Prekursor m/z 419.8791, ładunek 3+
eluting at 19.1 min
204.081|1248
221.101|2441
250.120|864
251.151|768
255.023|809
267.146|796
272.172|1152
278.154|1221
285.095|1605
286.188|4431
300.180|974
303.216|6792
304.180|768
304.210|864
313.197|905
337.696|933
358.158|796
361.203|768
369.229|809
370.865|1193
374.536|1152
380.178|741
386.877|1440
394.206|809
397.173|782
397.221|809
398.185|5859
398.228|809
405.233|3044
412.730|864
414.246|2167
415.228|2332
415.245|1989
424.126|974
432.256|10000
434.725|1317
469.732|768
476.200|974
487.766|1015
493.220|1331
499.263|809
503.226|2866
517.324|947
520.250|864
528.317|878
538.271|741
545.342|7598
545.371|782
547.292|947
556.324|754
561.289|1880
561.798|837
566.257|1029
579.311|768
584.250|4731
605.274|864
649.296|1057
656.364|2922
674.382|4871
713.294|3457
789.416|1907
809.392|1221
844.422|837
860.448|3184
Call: M(ox)HLADELEKR
Assignment confidence: 99%
Modified residues: oxidation on M1
Matched intensity: 57%
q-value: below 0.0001
Taxon: Caulobacter vibrioides
Neutral mass: 1256.615 Da
Marked peaks: HL internal = 251.151, y2-NH3 = 286.188, y2 = 303.216, y5(2+) = 337.696, b3-H2O = 380.178, b3 = 398.185, y3-H2O = 414.246, y3-NH3 = 415.228, y3 = 432.256, b5-CH4SO = 520.250, y4-NH3 = 528.317, y4 = 545.342, y9-NH3(2+) = 547.292, b5 = 584.250, b6-CH4SO = 649.296, y5-H2O = 656.364, y5 = 674.382, b6 = 713.294, y6 = 789.416, y7 = 860.448

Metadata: Derived from Caulobacter vibrioides NA1000. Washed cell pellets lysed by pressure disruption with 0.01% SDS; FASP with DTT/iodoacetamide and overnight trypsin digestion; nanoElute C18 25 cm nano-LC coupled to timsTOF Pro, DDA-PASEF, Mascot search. Conditions of this sample: strain: NA1000; material: whole cells. Proteins were cut into peptides with trypsin. Instrument: timsTOF Pro.